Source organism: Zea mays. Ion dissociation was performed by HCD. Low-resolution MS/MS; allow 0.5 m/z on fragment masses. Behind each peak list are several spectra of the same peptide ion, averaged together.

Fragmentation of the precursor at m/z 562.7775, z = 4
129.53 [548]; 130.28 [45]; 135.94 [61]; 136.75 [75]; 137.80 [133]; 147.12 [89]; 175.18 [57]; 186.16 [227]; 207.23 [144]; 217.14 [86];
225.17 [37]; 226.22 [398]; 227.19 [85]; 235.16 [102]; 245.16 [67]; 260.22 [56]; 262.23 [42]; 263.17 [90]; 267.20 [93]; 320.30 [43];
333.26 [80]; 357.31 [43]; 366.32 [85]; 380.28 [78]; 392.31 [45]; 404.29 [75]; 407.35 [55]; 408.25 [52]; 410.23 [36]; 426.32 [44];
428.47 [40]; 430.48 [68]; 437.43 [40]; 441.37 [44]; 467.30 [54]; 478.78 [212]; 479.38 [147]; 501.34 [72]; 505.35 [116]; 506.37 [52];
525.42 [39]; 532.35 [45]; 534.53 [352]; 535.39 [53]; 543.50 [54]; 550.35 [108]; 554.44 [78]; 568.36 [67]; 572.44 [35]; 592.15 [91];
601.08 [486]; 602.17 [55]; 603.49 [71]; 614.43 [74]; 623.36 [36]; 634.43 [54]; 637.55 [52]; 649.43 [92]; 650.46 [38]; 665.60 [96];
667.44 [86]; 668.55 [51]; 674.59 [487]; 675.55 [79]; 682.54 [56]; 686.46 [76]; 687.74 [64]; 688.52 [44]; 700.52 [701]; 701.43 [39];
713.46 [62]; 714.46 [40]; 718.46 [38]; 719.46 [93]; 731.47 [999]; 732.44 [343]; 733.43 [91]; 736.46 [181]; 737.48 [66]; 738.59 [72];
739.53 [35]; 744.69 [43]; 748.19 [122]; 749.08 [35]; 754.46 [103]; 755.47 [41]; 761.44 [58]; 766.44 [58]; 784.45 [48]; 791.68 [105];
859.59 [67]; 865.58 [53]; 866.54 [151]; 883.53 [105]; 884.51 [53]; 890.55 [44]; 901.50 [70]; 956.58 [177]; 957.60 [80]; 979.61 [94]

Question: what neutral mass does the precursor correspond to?
Neutral mass = 4 × (m/z − 1.00728) = 2247.081 Da.

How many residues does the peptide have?
Peptide length = 20 residues.

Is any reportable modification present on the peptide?
No, there is none to report.

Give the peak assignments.
y1 at 175.18 | y2 at 262.23 | y3 at 333.26 | y4 at 404.29 | y5 at 505.35 | y6 at 634.43 | y7 at 731.47 | y7 2+ at 366.32 | y8 at 859.59 | y9 at 956.58 | y9 2+ at 478.78 | y11 2+ at 601.08 | y12 2+ at 674.59 | y13 2+ at 748.19 | y14 2+ at 791.68 | b3 at 380.28 | b4 at 467.30 | b5 at 568.36 | b6 at 667.44 | b7 at 754.46 | b8 at 901.50 | y7-H2O at 713.46 | y10-H2O 2+ at 534.53 | y12-H2O 2+ at 665.60 | b5-H2O at 550.35 | b6-H2O at 649.43 | b7-H2O at 736.46 | b8-H2O at 883.53 | y5 isotope at 506.37 | b6-H2O isotope at 650.46 | y7 isotope at 732.44 | b7-H2O isotope at 737.48 | b7 isotope at 755.47 | b8-H2O isotope at 884.51 | y9 isotope at 957.60

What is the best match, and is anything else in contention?
LEHSTVSFFDEPKPETAASR [secure, 99%]